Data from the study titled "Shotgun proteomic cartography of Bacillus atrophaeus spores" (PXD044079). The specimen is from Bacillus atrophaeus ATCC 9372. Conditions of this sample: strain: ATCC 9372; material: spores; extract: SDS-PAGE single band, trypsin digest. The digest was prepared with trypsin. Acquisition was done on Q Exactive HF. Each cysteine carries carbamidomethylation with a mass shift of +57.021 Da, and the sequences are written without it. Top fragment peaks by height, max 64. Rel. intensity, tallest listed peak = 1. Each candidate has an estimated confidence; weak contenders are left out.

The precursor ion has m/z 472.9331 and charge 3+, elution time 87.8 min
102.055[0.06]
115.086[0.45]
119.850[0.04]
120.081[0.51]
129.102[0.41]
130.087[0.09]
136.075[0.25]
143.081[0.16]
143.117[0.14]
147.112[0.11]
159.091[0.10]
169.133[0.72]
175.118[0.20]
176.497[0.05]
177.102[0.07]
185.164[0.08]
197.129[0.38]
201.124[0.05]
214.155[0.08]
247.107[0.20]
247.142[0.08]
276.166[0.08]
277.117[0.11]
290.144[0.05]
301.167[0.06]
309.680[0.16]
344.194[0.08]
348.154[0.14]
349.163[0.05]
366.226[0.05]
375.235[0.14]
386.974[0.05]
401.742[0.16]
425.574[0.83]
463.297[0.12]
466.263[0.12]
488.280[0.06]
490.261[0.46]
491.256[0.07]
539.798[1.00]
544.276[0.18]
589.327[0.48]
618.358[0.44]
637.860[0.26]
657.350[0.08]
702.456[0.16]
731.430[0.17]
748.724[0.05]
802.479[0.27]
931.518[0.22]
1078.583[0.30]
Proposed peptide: AAPVFEAIKDVTR 0.99
Mods: none
Precursor mass error: +0.1 ppm
Matched intensity: 78%
Bond coverage: 11 of 12
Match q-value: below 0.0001
Protein: Malonyl CoA-acyl carrier protein transacylase (BATR1942_06355, A0ABM5LWJ9)
Fragment ions:
y1+ 175.118
y2+ 276.166
y3+ 375.235
y4+ 490.261
y5+ 618.358
y5++ 309.680
y6+ 731.430
y6++ 366.226
y7+ 802.479
y7++ 401.742
y8+ 931.518
y8++ 466.263
y9+ 1078.583
y9++ 539.798
y10++ 589.327
y11++ 637.860
y11+++ 425.574
b2+ 143.081
y5-NH3++ 301.167
a2+ 115.086
int PV-CO 169.133
int PV 197.129
int VT 201.124
int VF 247.142
int FE 277.117
int PVF 344.194
int FEA 348.154
int PVFEA 544.276
imm. E 102.055
imm. F 120.081